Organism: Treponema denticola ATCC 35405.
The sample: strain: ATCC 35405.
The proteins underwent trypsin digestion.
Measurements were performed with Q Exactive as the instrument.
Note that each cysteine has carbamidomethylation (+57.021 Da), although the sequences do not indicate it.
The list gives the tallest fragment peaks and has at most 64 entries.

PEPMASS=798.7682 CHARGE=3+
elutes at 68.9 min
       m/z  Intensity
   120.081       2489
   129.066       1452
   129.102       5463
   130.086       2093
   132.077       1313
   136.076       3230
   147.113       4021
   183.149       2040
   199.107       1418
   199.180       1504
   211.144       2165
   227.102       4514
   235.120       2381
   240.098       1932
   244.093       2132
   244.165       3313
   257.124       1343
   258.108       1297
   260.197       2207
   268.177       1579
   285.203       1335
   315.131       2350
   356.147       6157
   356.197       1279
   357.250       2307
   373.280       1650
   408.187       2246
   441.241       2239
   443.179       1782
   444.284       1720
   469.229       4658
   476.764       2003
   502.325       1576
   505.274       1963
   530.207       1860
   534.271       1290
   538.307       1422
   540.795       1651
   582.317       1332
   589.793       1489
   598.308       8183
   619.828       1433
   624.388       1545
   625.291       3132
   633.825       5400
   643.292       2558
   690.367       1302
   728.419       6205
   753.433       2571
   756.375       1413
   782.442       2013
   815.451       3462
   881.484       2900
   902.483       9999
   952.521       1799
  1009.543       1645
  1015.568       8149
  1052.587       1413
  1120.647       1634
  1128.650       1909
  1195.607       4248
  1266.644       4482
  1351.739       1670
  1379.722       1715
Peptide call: KRPELEQAGADAIISSPEEILK
Probability correct: 0.99
Modifications: none; Chemical formula: C104H176N28O36; Precursor error: +1.1 ppm; Matched intensity: 73%; Backbone bonds with an ion: 16 of 21; From protein: phosphoglycolate phosphatase (TDE_2716, Q73J60); Precursor neutral mass: 2393.283 Da
Identified fragments: internal AG 129.066 | y1-H2O 129.102 | y1-NH3 130.086 | y1 147.113 | internal PE-CO 199.107 | internal PE 227.102 | internal EQ-H2O 240.098 | internal GAD 244.093 | internal QAG 257.124 | internal EQ 258.108 | y2 260.197 | b2-NH3 268.177 | b2 285.203 | internal AGAD 315.131 | internal PEE 356.147 | y6-NH3++ 356.197 | y3 373.280 | b7++ 441.241 | internal SPEE 443.179 | internal PELE 469.229 | b8++ 476.764 | y4 502.325 | b9++ 505.274 | b10++ 540.795 | internal PEEIL 582.317 | b11-NH3++ 589.793 | b11++ 598.308 | b5 624.388 | b12++ 633.825 | b13++ 690.367 | y6 728.419 | y7 815.451 | b7 881.484 | y8 902.483 | b8 952.521 | b9 1009.543 | y9 1015.568 | y10 1128.650 | b11 1195.607 | b12 1266.644 | a13 1351.739 | b13 1379.722